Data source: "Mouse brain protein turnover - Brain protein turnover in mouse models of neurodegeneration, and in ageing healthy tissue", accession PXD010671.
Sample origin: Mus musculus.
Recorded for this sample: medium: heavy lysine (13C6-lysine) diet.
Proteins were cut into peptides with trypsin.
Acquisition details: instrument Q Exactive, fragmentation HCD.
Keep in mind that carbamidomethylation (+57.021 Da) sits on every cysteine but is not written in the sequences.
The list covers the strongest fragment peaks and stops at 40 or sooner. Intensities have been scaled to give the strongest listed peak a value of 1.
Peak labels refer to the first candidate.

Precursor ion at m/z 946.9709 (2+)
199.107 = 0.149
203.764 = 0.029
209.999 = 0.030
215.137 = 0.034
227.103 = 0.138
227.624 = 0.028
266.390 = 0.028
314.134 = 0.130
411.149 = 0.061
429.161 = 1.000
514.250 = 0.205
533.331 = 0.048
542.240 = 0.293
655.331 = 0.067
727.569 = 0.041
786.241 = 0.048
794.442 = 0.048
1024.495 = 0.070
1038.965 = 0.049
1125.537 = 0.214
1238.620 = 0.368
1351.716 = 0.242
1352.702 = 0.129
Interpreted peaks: y5 (533.331), y7 (794.442), y9 (1024.495), y10 (1125.537), y11 (1238.620), y12 (1351.716), b2 (227.103), b3 (314.134), b4 (429.161), b5 (542.240), b6 (655.331), b4-H2O (411.149), a2 (199.107), a5 (514.250), int(LT) (215.137)
Peptide: (+26.02)-EASDIILTDDNFSSIVK (fairly confident)
Mods: an acetaldehyde adduct on the N-terminus | Calculated monoisotopic mass: 1891.9415 Da | Error: -7.5 ppm | Bonds covered: 9 of 16 | Observed mass: 1891.927 Da | Residues whose order the peaks leave open: E1-A2, N11-F12, S13-K17